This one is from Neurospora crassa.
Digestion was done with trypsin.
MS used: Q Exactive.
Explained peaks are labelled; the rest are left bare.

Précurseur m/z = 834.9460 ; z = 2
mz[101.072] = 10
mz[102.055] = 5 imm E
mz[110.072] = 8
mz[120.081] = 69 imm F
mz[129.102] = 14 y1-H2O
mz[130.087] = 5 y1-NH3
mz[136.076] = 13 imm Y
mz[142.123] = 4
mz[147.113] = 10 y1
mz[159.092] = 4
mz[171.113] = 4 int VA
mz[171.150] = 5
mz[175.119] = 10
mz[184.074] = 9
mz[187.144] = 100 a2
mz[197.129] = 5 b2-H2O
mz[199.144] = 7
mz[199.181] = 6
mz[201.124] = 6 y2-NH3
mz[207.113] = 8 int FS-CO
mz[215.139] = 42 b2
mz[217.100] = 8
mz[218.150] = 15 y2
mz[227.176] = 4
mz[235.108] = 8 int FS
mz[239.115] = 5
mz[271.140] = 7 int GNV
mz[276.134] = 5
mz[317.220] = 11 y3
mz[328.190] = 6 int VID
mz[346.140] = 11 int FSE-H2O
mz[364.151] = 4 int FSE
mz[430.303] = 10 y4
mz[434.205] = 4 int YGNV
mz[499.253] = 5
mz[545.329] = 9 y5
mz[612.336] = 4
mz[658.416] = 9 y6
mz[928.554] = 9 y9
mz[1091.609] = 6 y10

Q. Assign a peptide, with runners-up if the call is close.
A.
* TIFSEYGNVIDIVAK | confident

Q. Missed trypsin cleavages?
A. None.

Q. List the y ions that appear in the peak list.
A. y1, y2, y3, y4, y5, y6, y9 and y10.

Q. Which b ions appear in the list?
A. b2.